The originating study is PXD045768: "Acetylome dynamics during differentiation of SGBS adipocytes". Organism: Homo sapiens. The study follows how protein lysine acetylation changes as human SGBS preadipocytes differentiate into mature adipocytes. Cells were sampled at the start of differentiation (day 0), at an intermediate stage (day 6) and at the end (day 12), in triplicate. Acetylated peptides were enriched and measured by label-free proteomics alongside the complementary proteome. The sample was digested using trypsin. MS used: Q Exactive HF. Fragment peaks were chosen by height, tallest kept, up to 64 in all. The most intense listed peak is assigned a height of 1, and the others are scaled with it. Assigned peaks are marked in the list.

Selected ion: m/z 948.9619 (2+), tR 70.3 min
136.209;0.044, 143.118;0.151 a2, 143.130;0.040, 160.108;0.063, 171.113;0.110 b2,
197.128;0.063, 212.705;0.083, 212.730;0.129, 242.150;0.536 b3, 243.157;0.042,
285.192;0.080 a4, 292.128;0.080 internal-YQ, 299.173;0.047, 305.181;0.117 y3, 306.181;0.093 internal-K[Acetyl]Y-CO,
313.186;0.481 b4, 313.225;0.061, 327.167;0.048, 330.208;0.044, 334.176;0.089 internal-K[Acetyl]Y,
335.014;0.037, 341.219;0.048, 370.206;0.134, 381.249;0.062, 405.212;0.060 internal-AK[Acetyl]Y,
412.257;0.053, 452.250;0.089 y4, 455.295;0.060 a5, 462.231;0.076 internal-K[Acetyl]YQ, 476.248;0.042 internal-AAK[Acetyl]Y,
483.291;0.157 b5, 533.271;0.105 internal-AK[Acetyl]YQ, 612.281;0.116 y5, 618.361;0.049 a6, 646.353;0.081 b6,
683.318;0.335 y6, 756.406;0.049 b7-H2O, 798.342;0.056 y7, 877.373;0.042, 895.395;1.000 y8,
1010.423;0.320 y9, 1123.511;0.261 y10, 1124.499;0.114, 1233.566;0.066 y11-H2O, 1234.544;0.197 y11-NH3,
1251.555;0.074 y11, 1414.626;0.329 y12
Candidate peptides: {"GIAAK[Acetyl]YQIDPDAC[Carbamidomethyl]FSAK": "99%"}
Mods: acetylation on K5 and carbamidomethylation on C13 | Elemental formula: C84H129N21O27S | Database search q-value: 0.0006 | Species: Homo sapiens | Observed mass: 1895.909 Da | Cleavage: one end was not made by the enzyme